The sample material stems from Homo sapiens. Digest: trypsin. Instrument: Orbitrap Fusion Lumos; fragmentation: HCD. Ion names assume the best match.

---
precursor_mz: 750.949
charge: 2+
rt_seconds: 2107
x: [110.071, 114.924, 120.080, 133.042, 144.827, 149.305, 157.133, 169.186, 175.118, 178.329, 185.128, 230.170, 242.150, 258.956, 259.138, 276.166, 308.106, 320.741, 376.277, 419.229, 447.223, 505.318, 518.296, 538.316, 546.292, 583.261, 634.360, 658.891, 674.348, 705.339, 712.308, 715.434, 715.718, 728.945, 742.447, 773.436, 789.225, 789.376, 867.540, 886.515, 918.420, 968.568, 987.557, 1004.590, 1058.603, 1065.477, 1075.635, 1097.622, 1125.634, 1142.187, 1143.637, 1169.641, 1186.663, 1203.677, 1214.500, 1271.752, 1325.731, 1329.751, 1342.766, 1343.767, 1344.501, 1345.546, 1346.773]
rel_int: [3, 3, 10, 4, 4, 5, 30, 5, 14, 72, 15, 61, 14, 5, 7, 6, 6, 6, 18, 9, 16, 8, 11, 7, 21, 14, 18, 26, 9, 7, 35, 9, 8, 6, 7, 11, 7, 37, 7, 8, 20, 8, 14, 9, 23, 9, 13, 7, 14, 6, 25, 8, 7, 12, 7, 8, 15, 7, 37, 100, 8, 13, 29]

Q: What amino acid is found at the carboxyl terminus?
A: The residue is lysine (K).

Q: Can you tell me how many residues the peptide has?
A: Number of residues: 11.

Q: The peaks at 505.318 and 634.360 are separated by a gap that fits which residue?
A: The interval measures 129.042 and matches glutamate (E), residue mass 129.043.

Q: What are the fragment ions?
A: y1+ 376.277, y2+ 505.318, y3+ 634.360, y6+ 1004.590, y7+ 1075.635, y7++ 538.316, y8+ 1203.677, y9++ 658.891, y10++ 715.434, b2+ 185.128, b8+ 867.540, b10+ 1125.634, y4-NH3+ 773.436, y5-NH3+ 886.515, y6-NH3+ 987.557, y7-NH3+ 1058.603, y8-NH3+ 1186.663, a2+ 157.133, prec-NH3++ 742.447, cleaved tag 230.170

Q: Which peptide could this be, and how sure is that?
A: AILQATLREEK[TMT6plex], 99%

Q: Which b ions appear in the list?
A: b2, b8 and b10.